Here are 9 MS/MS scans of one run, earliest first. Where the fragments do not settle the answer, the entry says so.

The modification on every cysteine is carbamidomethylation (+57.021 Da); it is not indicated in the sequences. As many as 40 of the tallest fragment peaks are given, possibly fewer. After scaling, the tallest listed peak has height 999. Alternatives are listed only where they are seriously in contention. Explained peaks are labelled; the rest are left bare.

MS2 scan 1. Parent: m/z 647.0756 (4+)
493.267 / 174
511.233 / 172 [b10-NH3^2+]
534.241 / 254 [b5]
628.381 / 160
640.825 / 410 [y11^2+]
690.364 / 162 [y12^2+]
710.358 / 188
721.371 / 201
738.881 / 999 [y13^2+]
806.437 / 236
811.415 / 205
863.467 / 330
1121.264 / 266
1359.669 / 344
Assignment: NHPGQIGNGYAPVLDCHTSHIAVK (confidence 60%) / something unlisted (confidence 40%)
Precursor neutral mass: 2584.273 Da

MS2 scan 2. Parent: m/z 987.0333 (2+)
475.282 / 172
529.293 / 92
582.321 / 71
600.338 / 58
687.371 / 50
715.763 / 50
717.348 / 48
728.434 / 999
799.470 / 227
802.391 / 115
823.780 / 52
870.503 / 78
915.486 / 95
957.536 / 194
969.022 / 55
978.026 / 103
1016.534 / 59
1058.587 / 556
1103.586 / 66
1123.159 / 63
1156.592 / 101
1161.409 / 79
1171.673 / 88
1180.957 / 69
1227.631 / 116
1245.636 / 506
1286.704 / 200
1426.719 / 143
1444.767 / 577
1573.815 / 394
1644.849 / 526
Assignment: not identified
Precursor neutral mass: 1972.052 Da

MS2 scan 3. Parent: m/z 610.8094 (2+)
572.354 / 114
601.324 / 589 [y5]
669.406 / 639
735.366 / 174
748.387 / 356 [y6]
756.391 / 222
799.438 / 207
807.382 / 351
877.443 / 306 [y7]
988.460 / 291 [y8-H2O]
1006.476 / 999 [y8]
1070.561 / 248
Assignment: TLEEFPEEVK (confidence 90%)
Modified residues: none; Molecular formula: C55H85N11O20; Monoisotopic mass: 1219.5972 Da; Protein's organism: Arabidopsis thaliana; Precursor neutral mass: 1219.604 Da

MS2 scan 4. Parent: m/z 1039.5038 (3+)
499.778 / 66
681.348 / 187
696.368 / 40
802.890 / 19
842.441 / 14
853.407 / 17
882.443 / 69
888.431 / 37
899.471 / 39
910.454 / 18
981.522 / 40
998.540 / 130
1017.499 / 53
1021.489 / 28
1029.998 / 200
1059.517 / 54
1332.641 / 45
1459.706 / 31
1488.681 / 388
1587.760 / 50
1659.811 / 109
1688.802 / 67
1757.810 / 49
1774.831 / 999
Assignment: unassigned
Precursor neutral mass: 3115.490 Da

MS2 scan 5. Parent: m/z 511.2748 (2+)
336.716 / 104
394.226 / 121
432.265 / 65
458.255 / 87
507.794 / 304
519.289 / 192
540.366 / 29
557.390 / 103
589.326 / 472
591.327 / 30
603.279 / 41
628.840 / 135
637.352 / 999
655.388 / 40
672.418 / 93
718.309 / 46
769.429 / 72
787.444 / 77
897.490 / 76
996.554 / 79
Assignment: no confident match
Precursor neutral mass: 1020.535 Da

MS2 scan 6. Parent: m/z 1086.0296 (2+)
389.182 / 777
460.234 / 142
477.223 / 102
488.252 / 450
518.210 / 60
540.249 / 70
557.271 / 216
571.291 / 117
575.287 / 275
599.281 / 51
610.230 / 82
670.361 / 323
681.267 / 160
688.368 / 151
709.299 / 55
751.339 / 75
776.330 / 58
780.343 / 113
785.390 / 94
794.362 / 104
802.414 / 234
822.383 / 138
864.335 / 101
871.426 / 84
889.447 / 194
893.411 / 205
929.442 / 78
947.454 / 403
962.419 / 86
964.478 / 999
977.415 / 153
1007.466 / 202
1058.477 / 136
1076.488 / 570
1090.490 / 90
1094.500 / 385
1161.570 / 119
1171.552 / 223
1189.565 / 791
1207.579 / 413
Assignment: no confident match
Precursor neutral mass: 2170.045 Da

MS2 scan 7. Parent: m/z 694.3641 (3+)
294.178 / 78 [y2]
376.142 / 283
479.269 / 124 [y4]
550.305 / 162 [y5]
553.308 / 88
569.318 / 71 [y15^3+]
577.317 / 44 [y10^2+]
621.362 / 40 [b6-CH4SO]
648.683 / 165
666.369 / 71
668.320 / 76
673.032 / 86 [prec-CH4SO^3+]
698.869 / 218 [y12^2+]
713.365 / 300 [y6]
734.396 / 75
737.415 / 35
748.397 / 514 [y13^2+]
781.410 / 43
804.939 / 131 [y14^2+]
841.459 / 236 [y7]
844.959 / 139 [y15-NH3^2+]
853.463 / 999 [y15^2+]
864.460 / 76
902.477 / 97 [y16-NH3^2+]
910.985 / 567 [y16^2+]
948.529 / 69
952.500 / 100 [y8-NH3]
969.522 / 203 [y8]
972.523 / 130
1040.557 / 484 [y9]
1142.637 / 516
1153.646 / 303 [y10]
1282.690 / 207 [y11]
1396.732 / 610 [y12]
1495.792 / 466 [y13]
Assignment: M[Oxidation]IDPIVNELAQKYAGQFK (confidence 99%)
Modified residues: oxidation on M1; Molecular formula: C94H149N23O28S; Monoisotopic mass: 2080.0663 Da; Precursor neutral mass: 2080.070 Da

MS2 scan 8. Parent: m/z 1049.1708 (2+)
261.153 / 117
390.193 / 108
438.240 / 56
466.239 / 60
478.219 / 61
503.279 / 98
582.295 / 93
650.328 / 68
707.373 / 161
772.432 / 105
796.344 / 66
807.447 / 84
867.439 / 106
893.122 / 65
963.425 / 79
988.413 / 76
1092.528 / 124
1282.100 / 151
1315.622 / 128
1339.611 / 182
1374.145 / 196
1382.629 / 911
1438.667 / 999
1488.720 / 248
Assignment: no reliable match
Precursor neutral mass: 2096.327 Da

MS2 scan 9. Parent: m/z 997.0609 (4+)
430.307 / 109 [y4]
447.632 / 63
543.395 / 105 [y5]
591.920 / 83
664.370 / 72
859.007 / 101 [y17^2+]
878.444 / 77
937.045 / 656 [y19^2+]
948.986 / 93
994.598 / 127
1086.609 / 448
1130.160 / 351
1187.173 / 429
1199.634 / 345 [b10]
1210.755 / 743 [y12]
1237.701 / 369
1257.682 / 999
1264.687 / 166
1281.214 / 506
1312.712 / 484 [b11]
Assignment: IVWDSEVKEIILSTNSGQIGVLANHAPIATAVDIGILK (confidence 60%) / something unlisted (confidence 40%)
Precursor neutral mass: 3984.214 Da

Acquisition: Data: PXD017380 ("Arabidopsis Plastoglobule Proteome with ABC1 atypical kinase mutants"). The sample material stems from Arabidopsis thaliana. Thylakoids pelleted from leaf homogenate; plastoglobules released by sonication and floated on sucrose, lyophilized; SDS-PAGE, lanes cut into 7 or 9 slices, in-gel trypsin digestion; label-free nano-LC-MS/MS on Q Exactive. Sample details: strain: Col-0; time: 2.5 weeks growth; medium: soil, 16 hour photoperiod. The digestion used trypsin. The peptides were measured on Q Exactive.